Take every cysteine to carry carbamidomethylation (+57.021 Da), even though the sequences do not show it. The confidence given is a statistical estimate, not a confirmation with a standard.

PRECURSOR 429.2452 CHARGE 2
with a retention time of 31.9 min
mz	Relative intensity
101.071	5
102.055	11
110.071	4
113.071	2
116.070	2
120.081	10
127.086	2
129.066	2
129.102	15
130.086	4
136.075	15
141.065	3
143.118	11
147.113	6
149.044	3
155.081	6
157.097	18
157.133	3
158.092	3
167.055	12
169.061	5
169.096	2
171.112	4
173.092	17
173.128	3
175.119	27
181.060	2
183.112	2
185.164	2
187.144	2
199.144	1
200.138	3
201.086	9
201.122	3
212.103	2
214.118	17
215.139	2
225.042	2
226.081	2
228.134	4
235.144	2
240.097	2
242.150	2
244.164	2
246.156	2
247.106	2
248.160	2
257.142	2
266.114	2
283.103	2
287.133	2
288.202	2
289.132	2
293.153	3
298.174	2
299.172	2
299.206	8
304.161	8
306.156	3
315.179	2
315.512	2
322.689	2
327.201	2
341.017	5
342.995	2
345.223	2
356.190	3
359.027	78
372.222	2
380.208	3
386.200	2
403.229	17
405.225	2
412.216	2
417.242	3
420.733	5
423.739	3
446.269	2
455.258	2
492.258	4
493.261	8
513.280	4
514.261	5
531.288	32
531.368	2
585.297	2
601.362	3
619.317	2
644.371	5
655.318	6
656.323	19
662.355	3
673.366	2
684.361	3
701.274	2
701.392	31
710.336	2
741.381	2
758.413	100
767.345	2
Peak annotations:
y7: 758.413
y4: 531.288
y6: 701.392
y1: 175.119
b2: 157.097
y3: 403.229
b3: 214.118
a2: 129.102
int GL-CO: 143.118
E immonium: 102.055
y2: 304.161
a4: 299.206
Q immonium: 101.071
y5: 644.371
precursor-NH3 2+: 420.733
y4-NH3: 514.261
int QV: 228.134
y4-H2O: 513.280
int GL: 171.112
int QV-CO: 200.138
y1-NH3: 158.092
y6-NH3: 684.361
int GGLQ: 356.190
int LQ: 242.150
y7-NH3: 741.381
b5: 455.258
int GLQ: 299.172
y2-NH3: 287.133
y3-NH3: 386.200
y4-H2O 2+: 257.142
y5 2+: 322.689
b4: 327.201
Call: VGGLQVER
Estimated probability: 0.99
Modified residues: none | Chemical formula: C36H64N12O12 | Monoisotopic mass: 856.4767 Da | Mass error: -1.0 ppm | Backbone bonds with an ion: 7 of 7 | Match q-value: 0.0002 | Precursor neutral mass: 856.476 Da

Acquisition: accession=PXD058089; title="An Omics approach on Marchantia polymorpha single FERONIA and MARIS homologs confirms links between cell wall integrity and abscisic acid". In terms of species, the sample is from Marchantia polymorpha. Recorded for this sample: run type: fraction series; material: thallus with rhizoids; pooled conditions: Tak-1, Tak-2, Mpfer-1, Mpmri-1; extract: strong cation exchange fractionation; fraction: SCX fraction 6. Protease for the digest: trypsin. Instrument: Q Exactive Plus, HCD.